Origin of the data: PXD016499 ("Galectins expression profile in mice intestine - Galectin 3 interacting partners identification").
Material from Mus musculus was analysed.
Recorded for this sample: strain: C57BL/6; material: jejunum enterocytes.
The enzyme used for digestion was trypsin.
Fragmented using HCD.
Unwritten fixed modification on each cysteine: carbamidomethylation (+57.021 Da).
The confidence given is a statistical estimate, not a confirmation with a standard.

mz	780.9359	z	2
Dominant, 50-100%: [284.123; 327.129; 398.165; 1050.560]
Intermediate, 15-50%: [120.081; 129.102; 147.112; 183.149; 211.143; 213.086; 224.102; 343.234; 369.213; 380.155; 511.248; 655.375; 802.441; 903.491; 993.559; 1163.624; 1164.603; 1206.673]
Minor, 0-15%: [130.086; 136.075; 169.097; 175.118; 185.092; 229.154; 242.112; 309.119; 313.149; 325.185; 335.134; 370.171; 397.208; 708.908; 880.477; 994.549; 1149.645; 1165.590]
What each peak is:
* 129.102 = y(1)-H2O+
* 130.086 = y(1)-NH3+
* 136.075 = Imm-Y
* 147.112 = y(1)+
* 224.102 = b(3)-H2O+
* 242.112 = b(3)+
* 708.908 = y(13)++
* 880.477 = y(7)+
* 993.559 = y(8)+
* 1149.645 = y(10)+
* 1206.673 = y(11)+
Candidates:
1. GSPLGGVITNYLLEK (99%)
Modifications: none
Monoisotopic mass: 1559.8559 Da
Backbone bonds with an ion: 7 of 14
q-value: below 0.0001
From protein: Unconventional myosin-Ia (Myo1a, O88329)
Residues: 171-185
Order not shown by the fragments: G1-S2, G6-V7, T9-E14